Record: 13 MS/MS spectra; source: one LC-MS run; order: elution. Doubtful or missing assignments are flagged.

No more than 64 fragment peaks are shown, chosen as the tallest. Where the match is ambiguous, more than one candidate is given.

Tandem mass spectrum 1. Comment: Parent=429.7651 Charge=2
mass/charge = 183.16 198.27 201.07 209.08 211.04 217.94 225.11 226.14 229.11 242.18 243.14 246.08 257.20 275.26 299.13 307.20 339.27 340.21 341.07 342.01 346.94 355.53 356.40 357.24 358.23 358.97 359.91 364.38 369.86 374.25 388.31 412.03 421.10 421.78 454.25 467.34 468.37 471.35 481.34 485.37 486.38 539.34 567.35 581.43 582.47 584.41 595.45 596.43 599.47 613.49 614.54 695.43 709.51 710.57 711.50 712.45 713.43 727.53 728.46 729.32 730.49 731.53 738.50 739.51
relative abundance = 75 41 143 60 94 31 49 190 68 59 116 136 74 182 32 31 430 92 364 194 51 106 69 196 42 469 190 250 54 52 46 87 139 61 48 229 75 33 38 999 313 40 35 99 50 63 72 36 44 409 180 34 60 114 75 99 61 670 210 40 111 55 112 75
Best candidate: MNKPLKK, 90%
Explained intensity: 53%
Neutral mass: 857.516 Da
Residues the ladder does not order: none
Interpreted peaks: 485.37 = y4 | 727.53 = y6 | 613.49 = y5 | 486.38 = y4 13C | 364.38 = y6^2+ | 467.34 = y4-18 | 728.46 = y6 13C | 357.24 = b3-17 | 275.26 = y2 | 614.54 = y5 13C | 246.08 = b2 | 243.14 = y4^2+ | 712.45 = b6 | 257.20 = y2-18 | 595.45 = y5-18 | 229.11 = b2-17 | 584.41 = b5 | 709.51 = y6-18 | 374.25 = b3 | 454.25 = b4-17 | 388.31 = y3 | 358.23 = b3-17 13C | 567.35 = b5-17 | 695.43 = b6-17 | 471.35 = b4

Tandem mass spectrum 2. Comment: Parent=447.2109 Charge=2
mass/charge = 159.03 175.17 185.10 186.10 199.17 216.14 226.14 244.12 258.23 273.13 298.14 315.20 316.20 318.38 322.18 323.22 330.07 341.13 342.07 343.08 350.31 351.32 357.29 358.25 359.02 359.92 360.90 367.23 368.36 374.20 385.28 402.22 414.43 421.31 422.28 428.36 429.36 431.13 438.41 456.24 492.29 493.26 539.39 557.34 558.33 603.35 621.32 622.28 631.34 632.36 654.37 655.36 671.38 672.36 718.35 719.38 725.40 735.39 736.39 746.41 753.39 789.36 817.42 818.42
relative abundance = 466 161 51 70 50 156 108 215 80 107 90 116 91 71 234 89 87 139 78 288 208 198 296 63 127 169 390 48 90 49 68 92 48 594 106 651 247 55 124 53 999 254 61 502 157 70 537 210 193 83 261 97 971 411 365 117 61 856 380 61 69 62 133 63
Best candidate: SANEAVM[Oxidation]R, 99%
Explained intensity: 41%
Neutral mass: 892.407 Da
Residues the ladder does not order: S1-A2
Interpreted peaks: 492.29 = y4 | 735.39 = y6 | 421.31 = y3 | 621.32 = y5 | 159.03 = b2 | 736.39 = y6 13C | 493.26 = y4 13C | 322.18 = y2 | 622.28 = y5 13C | 175.17 = y1 | 438.41 = precursor-18^2+ | 273.13 = b3 | 422.28 = y3 13C | 402.22 = b4 | 368.36 = y6^2+ | 603.35 = y5-18 | 385.28 = b4-17 | 789.36 = y7-17 | 456.24 = b5-17 | 374.20 = a4

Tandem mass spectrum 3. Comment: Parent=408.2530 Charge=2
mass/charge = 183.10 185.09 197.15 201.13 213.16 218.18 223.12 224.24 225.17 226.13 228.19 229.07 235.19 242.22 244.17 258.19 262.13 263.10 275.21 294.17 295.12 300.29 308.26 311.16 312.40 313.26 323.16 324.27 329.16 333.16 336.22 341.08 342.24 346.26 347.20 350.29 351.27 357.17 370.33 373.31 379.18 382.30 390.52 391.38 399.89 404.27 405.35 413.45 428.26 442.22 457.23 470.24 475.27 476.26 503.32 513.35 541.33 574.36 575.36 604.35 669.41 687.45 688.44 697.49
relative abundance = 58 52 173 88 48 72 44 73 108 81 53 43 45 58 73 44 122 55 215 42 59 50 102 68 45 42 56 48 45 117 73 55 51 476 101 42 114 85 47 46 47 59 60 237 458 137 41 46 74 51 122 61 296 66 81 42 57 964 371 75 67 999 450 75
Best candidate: KLVEAGAK, 98%
Explained intensity: 55%
Neutral mass: 814.491 Da
Residues the ladder does not order: A7-K8
Interpreted peaks: 687.45 = y7 | 574.36 = y6 | 346.26 = y4 | 688.44 = y7 13C | 575.36 = y6 13C | 475.27 = y5 | 275.21 = y3 | 457.23 = y5-18 | 225.17 = b2-17 | 201.13 = y2-17 | 224.24 = b2-18 | 218.18 = y2 | 476.26 = y5 13C | 470.24 = b4 | 242.22 = b2 | 541.33 = b5 | 258.19 = y3-17

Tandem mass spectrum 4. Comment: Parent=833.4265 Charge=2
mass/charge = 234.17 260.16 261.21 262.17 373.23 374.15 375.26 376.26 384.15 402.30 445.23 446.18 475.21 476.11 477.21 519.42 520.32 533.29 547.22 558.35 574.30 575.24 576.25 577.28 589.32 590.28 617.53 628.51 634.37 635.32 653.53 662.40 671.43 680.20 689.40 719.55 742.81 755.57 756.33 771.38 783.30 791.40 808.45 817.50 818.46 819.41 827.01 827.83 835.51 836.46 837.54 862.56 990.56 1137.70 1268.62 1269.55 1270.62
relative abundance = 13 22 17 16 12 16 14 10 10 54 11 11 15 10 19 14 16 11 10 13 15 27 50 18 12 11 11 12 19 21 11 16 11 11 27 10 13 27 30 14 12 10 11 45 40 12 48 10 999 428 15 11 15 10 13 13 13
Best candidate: unassigned
Neutral mass: 1664.838 Da

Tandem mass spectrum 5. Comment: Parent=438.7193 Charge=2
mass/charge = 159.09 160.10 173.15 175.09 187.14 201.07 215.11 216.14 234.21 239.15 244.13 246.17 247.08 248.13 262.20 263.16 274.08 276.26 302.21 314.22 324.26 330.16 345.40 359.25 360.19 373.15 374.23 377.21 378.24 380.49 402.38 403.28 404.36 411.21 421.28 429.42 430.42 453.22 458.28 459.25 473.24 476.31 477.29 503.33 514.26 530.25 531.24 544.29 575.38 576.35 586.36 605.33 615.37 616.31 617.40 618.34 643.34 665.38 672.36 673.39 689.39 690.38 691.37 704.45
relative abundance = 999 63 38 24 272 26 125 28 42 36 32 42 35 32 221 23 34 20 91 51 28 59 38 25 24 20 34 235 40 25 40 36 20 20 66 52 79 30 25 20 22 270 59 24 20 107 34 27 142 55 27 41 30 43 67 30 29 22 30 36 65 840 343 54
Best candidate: SVDVVDDK, 85%
Explained intensity: 67%
Neutral mass: 875.424 Da
Residues the ladder does not order: S1-V2, D7-K8
Interpreted peaks: 159.09 = a2 | 690.38 = y6 | 691.37 = y6 13C | 187.14 = b2 | 476.31 = y4 | 377.21 = y3 | 262.20 = y2 | 575.38 = y5 | 302.21 = b3 | 477.29 = y4 13C | 576.35 = y5 13C | 378.24 = y3 13C | 673.39 = y6-17 | 244.13 = y2-18 | 615.37 = b6 | 672.36 = y6-18 | 359.25 = y3-18 | 458.28 = y4-18

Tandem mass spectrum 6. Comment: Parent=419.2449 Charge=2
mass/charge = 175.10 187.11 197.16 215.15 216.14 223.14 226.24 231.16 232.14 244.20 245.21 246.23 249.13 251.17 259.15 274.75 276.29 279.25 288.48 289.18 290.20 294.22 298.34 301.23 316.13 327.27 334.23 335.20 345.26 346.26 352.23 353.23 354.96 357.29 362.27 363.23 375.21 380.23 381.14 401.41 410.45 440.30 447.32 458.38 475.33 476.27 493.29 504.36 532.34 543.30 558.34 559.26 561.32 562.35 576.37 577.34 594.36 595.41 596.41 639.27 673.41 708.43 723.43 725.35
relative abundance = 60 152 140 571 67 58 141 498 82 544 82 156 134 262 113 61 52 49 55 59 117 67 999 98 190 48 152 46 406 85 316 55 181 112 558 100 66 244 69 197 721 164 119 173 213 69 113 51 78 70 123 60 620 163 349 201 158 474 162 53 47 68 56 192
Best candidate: EIHLTPK, 95%
Explained intensity: 58%
Neutral mass: 836.475 Da
Residues the ladder does not order: P6-K7
Interpreted peaks: 298.34 = y5^2+ | 410.45 = precursor-18^2+ | 215.15 = a2 | 362.27 = b3-18 | 244.20 = y2 | 595.41 = y5 | 345.26 = y3 | 576.37 = b5-18 | 352.23 = a3 | 380.23 = b3 | 475.33 = b4-18 | 354.96 = y6^2+ | 458.38 = y4 | 440.30 = y4-18 | 596.41 = y5 13C | 594.36 = b5 | 226.24 = y2-18 | 493.29 = b4 | 363.23 = b3-18 13C | 381.14 = b3 13C | 476.27 = b4-18 13C | 708.43 = y6 | 327.27 = y3-18 | 673.41 = b6-18

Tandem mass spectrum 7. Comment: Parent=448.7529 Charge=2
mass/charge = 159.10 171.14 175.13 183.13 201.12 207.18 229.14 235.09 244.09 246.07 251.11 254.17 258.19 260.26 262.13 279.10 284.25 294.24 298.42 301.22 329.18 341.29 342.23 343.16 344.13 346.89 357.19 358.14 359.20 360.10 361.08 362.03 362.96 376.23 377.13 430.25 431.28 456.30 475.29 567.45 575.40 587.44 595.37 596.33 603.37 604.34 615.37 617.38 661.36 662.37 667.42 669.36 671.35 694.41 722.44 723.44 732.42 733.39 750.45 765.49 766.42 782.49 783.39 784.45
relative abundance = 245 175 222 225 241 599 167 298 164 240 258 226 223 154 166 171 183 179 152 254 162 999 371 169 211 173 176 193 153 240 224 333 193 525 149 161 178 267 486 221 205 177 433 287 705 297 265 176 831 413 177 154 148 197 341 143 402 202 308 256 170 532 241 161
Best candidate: unknown
Neutral mass: 895.491 Da

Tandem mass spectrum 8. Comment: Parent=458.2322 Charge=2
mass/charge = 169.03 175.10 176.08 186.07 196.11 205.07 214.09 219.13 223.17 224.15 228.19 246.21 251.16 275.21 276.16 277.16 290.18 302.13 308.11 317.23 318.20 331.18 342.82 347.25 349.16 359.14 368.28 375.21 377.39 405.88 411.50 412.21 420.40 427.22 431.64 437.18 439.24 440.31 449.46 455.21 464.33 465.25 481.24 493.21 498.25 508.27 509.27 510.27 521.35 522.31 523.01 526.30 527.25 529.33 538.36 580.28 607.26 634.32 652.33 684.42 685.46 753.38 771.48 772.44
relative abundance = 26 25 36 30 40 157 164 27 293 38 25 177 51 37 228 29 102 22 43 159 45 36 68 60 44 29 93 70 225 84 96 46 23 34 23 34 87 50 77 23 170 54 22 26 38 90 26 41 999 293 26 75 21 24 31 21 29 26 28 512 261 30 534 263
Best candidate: GSSYGFAVK, 98%
Explained intensity: 59%
Neutral mass: 914.450 Da
Residues the ladder does not order: G1-S2, V8-K9
Interpreted peaks: 521.35 = y5 | 771.48 = y7 | 684.42 = y6 | 522.31 = y5 13C | 772.44 = y7 13C | 685.46 = y6 13C | 377.39 = y7-18^2+ | 246.21 = y2 | 464.33 = y4 | 214.09 = b3-18 | 317.23 = y3 | 465.25 = y4 13C | 652.33 = b7-18 | 228.19 = y2-18

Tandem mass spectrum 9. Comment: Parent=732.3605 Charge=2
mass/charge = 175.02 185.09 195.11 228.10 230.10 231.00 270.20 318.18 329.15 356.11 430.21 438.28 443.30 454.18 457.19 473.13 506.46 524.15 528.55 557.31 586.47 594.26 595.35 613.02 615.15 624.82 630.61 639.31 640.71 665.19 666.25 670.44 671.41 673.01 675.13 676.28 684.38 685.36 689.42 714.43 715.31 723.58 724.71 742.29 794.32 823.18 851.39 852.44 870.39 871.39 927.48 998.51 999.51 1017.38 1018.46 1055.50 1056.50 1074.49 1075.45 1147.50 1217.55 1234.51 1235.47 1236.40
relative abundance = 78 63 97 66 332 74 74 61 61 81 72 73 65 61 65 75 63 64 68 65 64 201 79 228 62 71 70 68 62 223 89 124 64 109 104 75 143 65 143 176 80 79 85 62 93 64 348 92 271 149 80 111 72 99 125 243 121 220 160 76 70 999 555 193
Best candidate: no reliable match
Neutral mass: 1462.706 Da

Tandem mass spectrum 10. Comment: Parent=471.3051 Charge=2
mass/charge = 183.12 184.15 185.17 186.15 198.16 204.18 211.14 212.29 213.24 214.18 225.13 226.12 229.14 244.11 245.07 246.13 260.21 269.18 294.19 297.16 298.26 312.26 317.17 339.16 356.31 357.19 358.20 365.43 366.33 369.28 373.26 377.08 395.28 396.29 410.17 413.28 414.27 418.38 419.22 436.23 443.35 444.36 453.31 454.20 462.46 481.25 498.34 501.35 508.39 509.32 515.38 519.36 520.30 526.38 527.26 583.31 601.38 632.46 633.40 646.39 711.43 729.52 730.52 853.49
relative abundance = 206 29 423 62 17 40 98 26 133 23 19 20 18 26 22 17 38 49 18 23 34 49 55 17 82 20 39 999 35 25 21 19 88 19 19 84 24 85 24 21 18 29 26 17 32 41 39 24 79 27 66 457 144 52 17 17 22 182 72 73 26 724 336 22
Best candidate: VLPITTIGK, 95%
Explained intensity: 70%
Neutral mass: 940.596 Da
Residues the ladder does not order: V1-L2, G8-K9
Interpreted peaks: 365.43 = y7^2+ | 729.52 = y7 | 519.36 = y5 | 185.17 = a2 | 730.52 = y7 13C | 632.46 = y6 | 520.30 = y5 13C | 213.24 = b2 | 395.28 = a4 | 418.38 = y4 | 356.31 = y7-18^2+ | 633.40 = y6 13C | 317.17 = y3 | 204.18 = y2 | 260.21 = y5^2+ | 711.43 = y7-18 | 419.22 = y4 13C | 501.35 = y5-18

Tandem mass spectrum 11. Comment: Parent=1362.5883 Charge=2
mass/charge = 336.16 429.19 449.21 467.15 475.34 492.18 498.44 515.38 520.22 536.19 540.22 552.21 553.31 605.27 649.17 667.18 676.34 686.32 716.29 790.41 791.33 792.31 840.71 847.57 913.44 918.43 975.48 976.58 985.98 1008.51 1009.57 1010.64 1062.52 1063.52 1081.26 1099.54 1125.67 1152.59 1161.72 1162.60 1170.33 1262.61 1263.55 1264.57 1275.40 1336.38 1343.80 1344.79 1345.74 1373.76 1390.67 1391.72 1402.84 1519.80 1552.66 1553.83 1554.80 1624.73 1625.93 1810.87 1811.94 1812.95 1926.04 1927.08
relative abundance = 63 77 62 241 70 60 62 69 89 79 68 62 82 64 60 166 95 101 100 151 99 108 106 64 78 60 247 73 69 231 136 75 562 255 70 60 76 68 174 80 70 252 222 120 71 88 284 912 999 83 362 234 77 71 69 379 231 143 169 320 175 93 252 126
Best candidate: no confident match
Neutral mass: 2723.162 Da

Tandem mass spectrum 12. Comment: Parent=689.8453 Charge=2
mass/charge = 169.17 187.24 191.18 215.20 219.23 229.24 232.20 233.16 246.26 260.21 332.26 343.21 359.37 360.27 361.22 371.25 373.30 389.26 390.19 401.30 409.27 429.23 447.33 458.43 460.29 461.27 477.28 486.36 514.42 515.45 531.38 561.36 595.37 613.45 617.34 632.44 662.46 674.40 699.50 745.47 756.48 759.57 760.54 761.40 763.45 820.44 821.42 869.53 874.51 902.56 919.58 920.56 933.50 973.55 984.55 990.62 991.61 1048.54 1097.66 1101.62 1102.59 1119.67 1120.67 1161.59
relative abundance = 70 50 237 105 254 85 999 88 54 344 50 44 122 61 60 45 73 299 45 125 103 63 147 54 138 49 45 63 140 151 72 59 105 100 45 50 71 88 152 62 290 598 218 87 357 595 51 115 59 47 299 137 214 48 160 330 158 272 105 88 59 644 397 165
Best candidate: C[Carbamidomethyl]VEAC[Carbamidomethyl]PFGVLVK, 99%
Explained intensity: 52%
Neutral mass: 1377.676 Da
Residues the ladder does not order: C1-V2, V11-K12
Interpreted peaks: 232.20 = a2 | 1119.67 = y10 | 759.57 = y7 | 1120.67 = y10 13C | 260.21 = b2 | 990.62 = y9 | 389.26 = b3 | 919.58 = y8 | 760.54 = y7 13C | 991.61 = y9 13C | 515.45 = y5 | 460.29 = b4 | 920.56 = y8 13C | 359.37 = y3 | 1101.62 = y10-18 | 229.24 = y2-17 | 662.46 = y6 | 246.26 = y2 | 458.43 = y4 | 461.27 = b4 13C | 973.55 = y9-17 | 902.56 = y8-17 | 390.19 = b3 13C | 371.25 = b3-18

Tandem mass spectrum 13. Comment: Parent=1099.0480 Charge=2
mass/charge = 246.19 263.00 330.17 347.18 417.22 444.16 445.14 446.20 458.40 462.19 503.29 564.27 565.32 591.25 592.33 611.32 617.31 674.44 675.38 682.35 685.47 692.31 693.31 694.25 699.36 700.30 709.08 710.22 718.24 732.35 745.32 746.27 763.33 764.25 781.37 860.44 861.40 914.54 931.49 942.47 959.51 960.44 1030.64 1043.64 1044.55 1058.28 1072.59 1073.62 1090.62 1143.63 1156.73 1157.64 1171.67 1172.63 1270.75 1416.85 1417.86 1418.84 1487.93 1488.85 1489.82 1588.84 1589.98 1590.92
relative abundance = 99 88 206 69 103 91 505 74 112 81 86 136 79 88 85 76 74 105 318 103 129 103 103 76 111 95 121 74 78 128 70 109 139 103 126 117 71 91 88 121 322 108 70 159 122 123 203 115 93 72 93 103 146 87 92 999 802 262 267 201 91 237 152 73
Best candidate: QAM[Oxidation]DFTAPYLENDQVIVVK, 99%
Explained intensity: 56%
Neutral mass: 2196.081 Da
Residues the ladder does not order: Q1-M3, P8-Y9, N12-D13, Q14-V15, I16-V17, V18-K19
Interpreted peaks: 1416.85 = y12 | 1417.86 = y12 13C | 445.14 = b4-17 | 1487.93 = y13 | 1588.84 = y14 | 330.17 = b3-17 | 1488.85 = y13 13C | 1043.64 = y9 | 1589.98 = y14 13C | 763.33 = b7-18 | 685.47 = y6 | 781.37 = b7 | 1044.55 = y9 13C | 709.08 = y12^2+ | 860.44 = b8-18 | 458.40 = y4 | 693.31 = b6-17 | 692.31 = b6-18 | 682.35 = a6 | 246.19 = y2 | 1156.73 = y10 | 444.16 = b4-18 | 914.54 = y8 | 591.25 = b5-18 | 462.19 = b4 | 446.20 = b4-17 13C | 347.18 = b3

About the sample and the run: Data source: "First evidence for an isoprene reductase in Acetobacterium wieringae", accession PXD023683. An anaerobic enrichment culture dominated by Acetobacterium wieringae (with a minor Comamonas sp.) was grown on H2/bicarbonate with or without isoprene to find proteins involved in isoprene reduction to methylbutene. Label-free comparative metaproteomics of replicate cultures from both conditions was combined with metagenome-assembled genomes. The sample: organism: enrichment culture (Acetobacterium wieringae and Comamonas sp.); material: cells; medium: H2/bicarbonate minimal medium; treatment: isoprene; time: 10 days. The digestion used trypsin. Instrument: Orbitrap Fusion Lumos, HCD. The fragment scans are low resolution (about ±0.5 m/z).